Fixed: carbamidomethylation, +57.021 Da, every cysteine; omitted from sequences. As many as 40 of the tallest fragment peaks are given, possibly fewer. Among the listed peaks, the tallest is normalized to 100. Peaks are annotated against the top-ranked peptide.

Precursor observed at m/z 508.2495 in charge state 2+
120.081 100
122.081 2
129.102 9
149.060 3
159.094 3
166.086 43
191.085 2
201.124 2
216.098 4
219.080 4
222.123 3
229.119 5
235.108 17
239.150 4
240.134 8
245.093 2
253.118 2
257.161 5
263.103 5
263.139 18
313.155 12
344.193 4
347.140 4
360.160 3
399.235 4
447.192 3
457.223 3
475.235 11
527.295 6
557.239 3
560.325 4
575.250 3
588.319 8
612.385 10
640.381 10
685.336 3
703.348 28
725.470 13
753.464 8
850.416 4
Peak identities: 166.086: y1; 313.155: y2; 257.161: b2; 344.193: b3; 475.235: b4; 588.319: b5; 703.348: b6; 850.416: b7; 239.150: b2-H2O; 240.134: b2-NH3; 457.223: b4-H2O; 229.119: b4-H2O 2+; 685.336: b6-H2O; 560.325: a5; 191.085: internal SM-CO; 216.098: internal QS; 219.080: internal SM; 235.108: internal DF-CO; 263.103: internal DF; 347.140: internal QSM; 360.160: internal MID; 447.192: internal SMID; 120.081: Imm-F
Proposed peptide: KQSMIDFF - 99%
Modifications: none; Monoisotopic mass: 1014.4845 Da; Precursor error: -0.0 ppm; Matched intensity: 74%; Protein: UDP-glucuronosyltransferase (ugt-5, Q23336); Observed mass: 1014.484 Da; Residues whose order the peaks leave open: K1-Q2

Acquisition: The sample was sourced from Caenorhabditis elegans. The sample: strain: syp-4::ha(ie29); gfp::cosa-1(meIs8); genotype: HA-tagged SYP-4, GFP-tagged COSA-1; material: meiotic nuclei from germline; time: young adult (48 hours after L1); medium: peptone-enriched nematode growth medium with E. coli OP50; treatment: bait: anti-HA antibody (SYP-4::HA); extract: anti-HA immunoprecipitation, in-gel digestion. The digesting enzyme was chymotrypsin.